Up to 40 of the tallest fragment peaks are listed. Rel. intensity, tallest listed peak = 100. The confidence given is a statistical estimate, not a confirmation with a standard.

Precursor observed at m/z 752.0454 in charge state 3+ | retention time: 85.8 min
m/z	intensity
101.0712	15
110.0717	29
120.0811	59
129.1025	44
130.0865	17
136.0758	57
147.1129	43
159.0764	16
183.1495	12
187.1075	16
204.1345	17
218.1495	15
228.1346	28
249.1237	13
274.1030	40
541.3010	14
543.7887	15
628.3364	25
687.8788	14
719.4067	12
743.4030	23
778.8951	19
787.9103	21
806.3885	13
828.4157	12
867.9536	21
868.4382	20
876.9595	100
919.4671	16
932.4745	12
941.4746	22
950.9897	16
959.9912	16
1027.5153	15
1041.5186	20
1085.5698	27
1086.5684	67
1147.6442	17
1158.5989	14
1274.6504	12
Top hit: SADVEPVSASAAHILGEVCRDK
Conf.: strong
Theoretical neutral mass: 2253.1059 Da
Error: +3.7 ppm
Explained intensity: 42%
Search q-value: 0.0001
Source protein: Ras GTPase-activating protein 3 (Rasa3, Q60790)
Position in protein: 310-331
Observed mass: 2253.114 Da
Residues whose order the peaks leave open: S1-A2, P6-V7, S8-I14, G16-D21
Peak identities:
101.0712	15	unknown
110.0717	29	imm. H
120.0811	59	unknown
129.1025	44	y1-H2O
130.0865	17	y1-NH3
136.0758	57	unknown
147.1129	43	y1
159.0764	16	b2
183.1495	12	unknown
187.1075	16	unknown
204.1345	17	unknown
218.1495	15	unknown
228.1346	28	unknown
249.1237	13	unknown
274.1030	40	b3
541.3010	14	unknown
543.7887	15	unknown
628.3364	25	unknown
687.8788	14	unknown
719.4067	12	unknown
743.4030	23	unknown
778.8951	19	y15^2
787.9103	21	unknown
806.3885	13	y7
828.4157	12	unknown
867.9536	21	y17-H2O^2
868.4382	20	y17-NH3^2
876.9595	100	y17^2
919.4671	16	y8
932.4745	12	y18-H2O^2
941.4746	22	y18^2
950.9897	16	unknown
959.9912	16	unknown
1027.5153	15	unknown
1041.5186	20	unknown
1085.5698	27	unknown
1086.5684	67	unknown
1147.6442	17	unknown
1158.5989	14	unknown
1274.6504	12	unknown

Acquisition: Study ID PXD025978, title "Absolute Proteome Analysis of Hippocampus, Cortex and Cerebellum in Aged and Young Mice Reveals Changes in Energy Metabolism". Taxonomy: Mus musculus. For digestion, trypsin was used. Precursors were fragmented using HCD; instrument: Q Exactive HF.